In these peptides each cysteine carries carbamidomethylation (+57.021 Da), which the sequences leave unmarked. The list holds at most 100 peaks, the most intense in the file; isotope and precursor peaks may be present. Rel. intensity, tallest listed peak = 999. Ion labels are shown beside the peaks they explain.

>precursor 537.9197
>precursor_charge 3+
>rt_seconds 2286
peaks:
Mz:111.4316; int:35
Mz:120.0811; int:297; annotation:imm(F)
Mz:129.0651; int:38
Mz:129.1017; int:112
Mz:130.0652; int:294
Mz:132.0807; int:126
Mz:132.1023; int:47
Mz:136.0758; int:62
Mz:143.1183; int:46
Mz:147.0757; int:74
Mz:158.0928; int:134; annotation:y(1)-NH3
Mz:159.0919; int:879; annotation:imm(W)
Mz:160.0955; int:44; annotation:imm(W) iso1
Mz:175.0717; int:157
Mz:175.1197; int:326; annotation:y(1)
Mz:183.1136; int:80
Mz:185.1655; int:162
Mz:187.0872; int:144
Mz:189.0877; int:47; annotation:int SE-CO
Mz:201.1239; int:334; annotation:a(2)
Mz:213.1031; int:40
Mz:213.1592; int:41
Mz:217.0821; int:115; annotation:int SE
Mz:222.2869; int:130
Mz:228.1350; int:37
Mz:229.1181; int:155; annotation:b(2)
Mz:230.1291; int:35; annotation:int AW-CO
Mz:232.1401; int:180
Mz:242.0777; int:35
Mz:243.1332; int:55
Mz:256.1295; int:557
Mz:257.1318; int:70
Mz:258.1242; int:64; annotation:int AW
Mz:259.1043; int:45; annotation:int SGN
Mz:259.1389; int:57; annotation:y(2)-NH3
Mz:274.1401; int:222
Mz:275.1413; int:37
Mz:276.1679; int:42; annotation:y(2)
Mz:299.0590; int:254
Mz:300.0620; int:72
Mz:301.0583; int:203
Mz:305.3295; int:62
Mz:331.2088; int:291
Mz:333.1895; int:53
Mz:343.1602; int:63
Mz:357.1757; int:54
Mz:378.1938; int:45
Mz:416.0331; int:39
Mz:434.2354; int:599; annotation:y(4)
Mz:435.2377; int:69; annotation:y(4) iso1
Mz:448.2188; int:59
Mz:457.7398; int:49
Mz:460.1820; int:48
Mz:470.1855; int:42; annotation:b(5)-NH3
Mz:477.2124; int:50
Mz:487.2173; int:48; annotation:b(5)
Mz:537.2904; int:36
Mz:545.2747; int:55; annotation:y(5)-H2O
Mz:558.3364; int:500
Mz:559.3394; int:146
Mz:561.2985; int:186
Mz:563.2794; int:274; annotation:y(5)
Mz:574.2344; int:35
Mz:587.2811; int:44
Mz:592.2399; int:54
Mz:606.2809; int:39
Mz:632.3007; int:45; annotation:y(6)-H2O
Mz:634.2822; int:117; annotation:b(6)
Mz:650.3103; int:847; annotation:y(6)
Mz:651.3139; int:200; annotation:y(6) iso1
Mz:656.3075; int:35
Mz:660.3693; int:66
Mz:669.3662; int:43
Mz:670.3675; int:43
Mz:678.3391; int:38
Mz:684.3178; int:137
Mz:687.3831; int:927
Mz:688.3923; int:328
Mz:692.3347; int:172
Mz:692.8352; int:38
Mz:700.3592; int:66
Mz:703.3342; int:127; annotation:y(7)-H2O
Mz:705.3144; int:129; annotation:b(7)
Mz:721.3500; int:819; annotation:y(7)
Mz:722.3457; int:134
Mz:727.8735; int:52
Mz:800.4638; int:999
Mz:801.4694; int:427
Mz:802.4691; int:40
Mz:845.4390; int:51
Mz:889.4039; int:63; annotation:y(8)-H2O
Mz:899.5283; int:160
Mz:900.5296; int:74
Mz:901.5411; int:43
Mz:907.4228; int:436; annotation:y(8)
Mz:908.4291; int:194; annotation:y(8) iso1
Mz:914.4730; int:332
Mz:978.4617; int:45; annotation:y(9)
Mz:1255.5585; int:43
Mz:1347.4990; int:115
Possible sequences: {"LDSGNFAWASEGTTR": "very strong"}
Modifications: none; Monoisotopic mass: 1610.7325 Da; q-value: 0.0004; Residues whose order the peaks leave open: L1-D2, S3-N5, G12-T13

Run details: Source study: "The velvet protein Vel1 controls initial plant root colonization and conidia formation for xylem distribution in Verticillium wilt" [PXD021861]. Origin (species): Verticillium dahliae JR2. Conditions of this sample: strain: JR2; material: vegetative mycelium; medium: potato dextrose medium; time: 72 h growth; extract: GFP-Trap affinity pull-down eluate. Proteolysis was carried out with trypsin. Spectra were recorded on Q Exactive HF using HCD fragmentation.